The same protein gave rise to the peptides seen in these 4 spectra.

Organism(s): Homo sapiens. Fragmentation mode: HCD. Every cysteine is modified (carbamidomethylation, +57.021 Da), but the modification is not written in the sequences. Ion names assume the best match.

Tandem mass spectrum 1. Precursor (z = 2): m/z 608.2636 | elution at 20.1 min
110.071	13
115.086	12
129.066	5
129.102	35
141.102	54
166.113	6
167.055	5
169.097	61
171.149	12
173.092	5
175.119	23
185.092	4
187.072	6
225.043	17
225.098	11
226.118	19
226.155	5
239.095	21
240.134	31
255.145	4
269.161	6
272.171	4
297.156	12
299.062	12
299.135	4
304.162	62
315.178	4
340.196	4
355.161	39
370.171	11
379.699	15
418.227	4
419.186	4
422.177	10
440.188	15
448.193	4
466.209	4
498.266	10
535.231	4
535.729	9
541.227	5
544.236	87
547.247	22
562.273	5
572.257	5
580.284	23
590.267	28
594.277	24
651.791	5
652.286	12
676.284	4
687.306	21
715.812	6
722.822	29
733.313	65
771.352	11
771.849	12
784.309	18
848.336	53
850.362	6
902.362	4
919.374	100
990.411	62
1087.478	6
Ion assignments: 129.066 (b2), 141.102 (AP-28 internal), 169.097 (AP internal), 175.119 (y1), 187.072 (AD internal), 226.118 (b3), 240.134 (APA internal), 269.161 (a4), 297.156 (b4), 304.162 (y2), 355.161 (PAAD internal), 419.186 (y3), 535.231 (y10-18(2+)), 541.227 (PAADGE internal), 544.236 (y10(2+)), 547.247 (y4), 676.284 (y5), 733.313 (y6), 848.336 (y7), 919.374 (y8), 990.411 (y9)
Proposed sequence: GAPAADGEQDER - 99%

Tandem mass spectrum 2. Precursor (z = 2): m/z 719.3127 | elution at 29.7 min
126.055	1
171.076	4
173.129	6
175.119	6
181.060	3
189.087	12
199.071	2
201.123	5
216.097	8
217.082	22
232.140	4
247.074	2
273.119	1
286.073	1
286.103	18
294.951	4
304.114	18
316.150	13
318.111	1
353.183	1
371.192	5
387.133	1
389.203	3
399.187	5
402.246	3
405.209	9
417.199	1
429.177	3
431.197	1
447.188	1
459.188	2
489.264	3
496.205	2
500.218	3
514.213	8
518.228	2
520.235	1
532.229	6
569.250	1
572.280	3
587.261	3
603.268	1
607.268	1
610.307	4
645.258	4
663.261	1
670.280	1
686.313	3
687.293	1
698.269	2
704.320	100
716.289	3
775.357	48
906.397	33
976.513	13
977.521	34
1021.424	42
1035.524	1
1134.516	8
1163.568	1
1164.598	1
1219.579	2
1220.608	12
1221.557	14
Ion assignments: 173.129 (SL-28 internal), 175.119 (y1), 189.087 (a2), 199.071 (b2-18), 201.123 (SL internal), 217.082 (b2), 247.074 (DM internal), 286.103 (b3-18), 304.114 (b3), 316.150 (SLD internal), 318.111 (DMA internal), 389.203 (a4), 399.187 (b4-18), 405.209 (y3), 417.199 (b4), 431.197 (LDMA internal), 447.188 (SLDM internal), 514.213 (b5-18), 520.235 (y4), 532.229 (b5), 607.268 (y5), 645.258 (b6-18), 663.261 (b6), 686.313 (y6-18), 687.293 (y6-17), 704.320 (y6), 716.289 (b7-18), 775.357 (y7), 906.397 (y8), 1021.424 (y9), 1134.516 (y10)
Proposed sequence: SESLDMAPSDTER - 99%

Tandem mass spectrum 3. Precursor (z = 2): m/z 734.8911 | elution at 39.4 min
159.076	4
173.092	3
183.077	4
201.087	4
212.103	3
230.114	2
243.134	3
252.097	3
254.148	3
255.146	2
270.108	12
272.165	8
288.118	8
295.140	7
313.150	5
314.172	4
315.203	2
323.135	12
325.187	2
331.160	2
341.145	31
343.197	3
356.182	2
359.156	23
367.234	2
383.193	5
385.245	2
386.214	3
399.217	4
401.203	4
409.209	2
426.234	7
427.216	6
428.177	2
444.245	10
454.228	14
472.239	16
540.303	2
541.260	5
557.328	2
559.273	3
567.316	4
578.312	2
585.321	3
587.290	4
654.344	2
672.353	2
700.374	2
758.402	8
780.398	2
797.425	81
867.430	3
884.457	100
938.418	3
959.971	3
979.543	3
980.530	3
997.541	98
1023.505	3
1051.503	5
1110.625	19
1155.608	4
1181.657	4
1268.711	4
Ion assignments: 159.076 (AS internal), 173.092 (a2), 183.077 (b2-18), 201.087 (b2), 212.103 (NP internal), 230.114 (ASA internal), 255.146 (y2-17), 270.108 (b3-18), 288.118 (b3), 325.187 (PLN internal), 331.160 (a4), 341.145 (b4-18), 343.197 (ASAI internal), 359.156 (b4), 385.245 (SAIL internal), 386.214 (y3), 399.217 (y7(2+)), 444.245 (a5), 454.228 (b5-18), 472.239 (b5), 557.328 (a6), 567.316 (b6-18), 585.321 (b6), 587.290 (y5), 654.344 (b7-18), 672.353 (b7), 700.374 (y6), 780.398 (y7-17), 797.425 (y7), 867.430 (y8-17), 884.457 (y8), 997.541 (y9), 1110.625 (y10), 1181.657 (y11)
Proposed sequence: EASAILSPLNSNPR - 99%

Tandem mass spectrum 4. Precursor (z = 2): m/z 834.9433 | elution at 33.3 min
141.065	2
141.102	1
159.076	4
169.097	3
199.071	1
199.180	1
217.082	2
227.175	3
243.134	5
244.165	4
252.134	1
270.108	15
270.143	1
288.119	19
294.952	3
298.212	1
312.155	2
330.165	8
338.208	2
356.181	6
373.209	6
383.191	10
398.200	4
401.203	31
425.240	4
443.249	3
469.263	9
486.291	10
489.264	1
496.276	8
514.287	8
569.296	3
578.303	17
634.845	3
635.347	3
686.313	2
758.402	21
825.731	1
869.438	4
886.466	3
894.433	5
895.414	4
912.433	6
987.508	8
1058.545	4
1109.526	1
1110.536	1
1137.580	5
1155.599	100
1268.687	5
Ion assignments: 141.065 (b2-18), 141.102 (PA-28 internal), 159.076 (b2), 169.097 (PA internal), 199.071 (SE-18 internal), 199.180 (LL-28 internal), 217.082 (SE internal), 227.175 (LL internal), 243.134 (EL internal), 244.165 (y2), 252.134 (PAT-18 internal), 270.108 (b3-18), 270.143 (PAT internal), 288.119 (b3), 312.155 (SEL-18 internal), 330.165 (SEL internal), 373.209 (a4), 383.191 (b4-18), 398.200 (PATQ internal), 401.203 (b4), 443.249 (SELL internal), 486.291 (a5), 489.264 (y5), 496.276 (b5-18), 514.287 (b5), 569.296 (y12-18(2+)), 578.303 (y12(2+)), 634.845 (y13(2+)), 635.347 (y13(2+)+i), 758.402 (y8), 869.438 (y9-17), 886.466 (y9), 987.508 (y10), 1058.545 (y11), 1137.580 (y12-18), 1155.599 (y12), 1268.687 (y13)
Proposed sequence: ASELLPATQPTASSAPK - 99%

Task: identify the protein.
H2.0-like homeobox protein (HLX, Q14774).

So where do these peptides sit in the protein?
EASAILSPLNSNPR (232-245), GAPAADGEQDER (354-365), SESLDMAPSDTER (381-393), ASELLPATQPTASSAPK (460-476).

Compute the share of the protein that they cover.
56 of its 488 residues (11%).